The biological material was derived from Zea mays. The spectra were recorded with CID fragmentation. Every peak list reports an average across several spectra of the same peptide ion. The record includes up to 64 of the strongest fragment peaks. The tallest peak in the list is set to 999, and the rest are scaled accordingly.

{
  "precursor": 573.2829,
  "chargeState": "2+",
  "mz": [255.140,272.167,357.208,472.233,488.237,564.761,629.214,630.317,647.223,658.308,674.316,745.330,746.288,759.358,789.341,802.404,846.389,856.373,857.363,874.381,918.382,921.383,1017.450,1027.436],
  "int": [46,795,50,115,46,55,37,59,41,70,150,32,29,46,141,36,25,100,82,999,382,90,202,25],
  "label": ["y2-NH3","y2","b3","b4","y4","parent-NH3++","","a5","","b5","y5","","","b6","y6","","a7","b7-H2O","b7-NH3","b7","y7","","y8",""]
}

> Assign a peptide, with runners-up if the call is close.
1. KVEDWTDPR	high

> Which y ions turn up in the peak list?
y2, y4, y5, y6, y7 and y8.

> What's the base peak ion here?
The ion b7 gives the peak at m/z 874.381; it corresponds to the first 7 residues (KVEDWTD), charge 1+.

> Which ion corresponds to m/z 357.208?
Assignment for m/z 357.208: b3, i.e. the first 3 residues (KVE), charge 1+.

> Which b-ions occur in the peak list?
b3, b4, b5, b6 and b7.